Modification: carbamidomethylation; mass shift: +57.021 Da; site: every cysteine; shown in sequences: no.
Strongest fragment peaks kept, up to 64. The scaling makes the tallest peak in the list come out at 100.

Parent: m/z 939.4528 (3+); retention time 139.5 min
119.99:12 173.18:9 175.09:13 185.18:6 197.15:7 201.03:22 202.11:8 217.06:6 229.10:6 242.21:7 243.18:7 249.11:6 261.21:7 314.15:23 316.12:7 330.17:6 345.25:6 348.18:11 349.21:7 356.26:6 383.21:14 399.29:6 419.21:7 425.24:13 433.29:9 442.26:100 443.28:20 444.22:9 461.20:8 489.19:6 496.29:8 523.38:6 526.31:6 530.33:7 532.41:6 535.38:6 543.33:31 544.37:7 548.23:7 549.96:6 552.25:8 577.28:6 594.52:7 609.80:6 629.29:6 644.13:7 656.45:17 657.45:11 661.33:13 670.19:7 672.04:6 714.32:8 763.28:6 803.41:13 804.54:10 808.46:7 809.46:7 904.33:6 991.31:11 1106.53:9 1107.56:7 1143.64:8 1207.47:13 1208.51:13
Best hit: AEIFSLFAENNMELTDSTM(ox)LTPGLR
Match probability: 0.50
Lower-ranked matches: AEIFSLFAENNMELTDSTM(ox)LTPGIR (confidence 0.50)
The sequence fits with Ile and with Leu.
Observed mass: 2815.337 Da
Interpreted peaks for the first candidate:
y1: 175.09
y3: 345.25
y4: 442.26
y5: 543.33
y6: 656.45
y7: 803.41
y9++: 496.29
y10: 1106.53
y11: 1207.47
b2: 201.03
b3: 314.15
b4: 461.20
b5: 548.23
b6: 661.33
b7: 808.46
y4-NH3: 425.24
y5-NH3: 526.31
b5-H2O: 530.33
a4: 433.29
y3++ or a2: 173.18
immonium F: 119.99
y4 isotope: 443.28
y5 isotope: 544.37
y10 isotope: 1107.56

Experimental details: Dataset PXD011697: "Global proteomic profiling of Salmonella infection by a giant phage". Recorded for this sample: organism: Salmonella enterica serovar Typhimurium; material: cells; medium: M9CA medium with glucose. The proteins had been digested by trypsin. Data were collected on Orbitrap Fusion Lumos. Fragment tolerance: 0.5 m/z.